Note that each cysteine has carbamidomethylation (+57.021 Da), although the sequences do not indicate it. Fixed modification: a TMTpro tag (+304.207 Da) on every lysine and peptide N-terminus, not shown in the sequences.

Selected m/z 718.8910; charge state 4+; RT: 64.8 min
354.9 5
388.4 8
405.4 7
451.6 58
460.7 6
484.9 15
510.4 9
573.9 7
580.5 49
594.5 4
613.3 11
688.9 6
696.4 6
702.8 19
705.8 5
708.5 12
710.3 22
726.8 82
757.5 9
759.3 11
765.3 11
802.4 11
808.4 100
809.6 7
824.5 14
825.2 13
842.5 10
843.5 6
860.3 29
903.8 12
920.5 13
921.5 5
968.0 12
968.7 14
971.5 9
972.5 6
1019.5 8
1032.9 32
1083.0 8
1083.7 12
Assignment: SSDYYVKPVASEETQEK, probability 99%
Modifications: only the fixed ones
Calculated monoisotopic mass: 2871.5324 Da
Error: +0.9 ppm
Cleavages seen: 12 of 16
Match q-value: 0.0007
From protein: S-arrestin (Sag, P20443)
Protein's organism: Mus musculus
Measured neutral mass: 2871.535 Da
Cleavage: one end was not made by the enzyme
Ion assignments: y3 2+ 354.9, y4 2+ 405.4, y1 451.6, b6 2+ 510.4, y2 580.5, b3 594.5, y8 2+ 613.3, y3 708.5, b7 2+ 726.8, b4 757.5, b9 2+ 824.5, b10 2+ 860.3, b11 2+ 903.8, b5 920.5, b12 2+ or y12-H2O 2+ 968.0, b6 1019.5, b13 2+ 1032.9, b14 2+ 1083.0

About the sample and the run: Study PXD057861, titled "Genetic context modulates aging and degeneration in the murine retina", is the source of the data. Taxonomy: Mus musculus. Recorded for this sample: material: retina; mixed conditions: nine mouse strains at 4, 12 and 18 months, both sexes, plus pooled carrier channel. The protease used was trypsin. Data were collected with CID fragmentation on Orbitrap Eclipse. The fragment scans are low resolution (about ±0.5 m/z).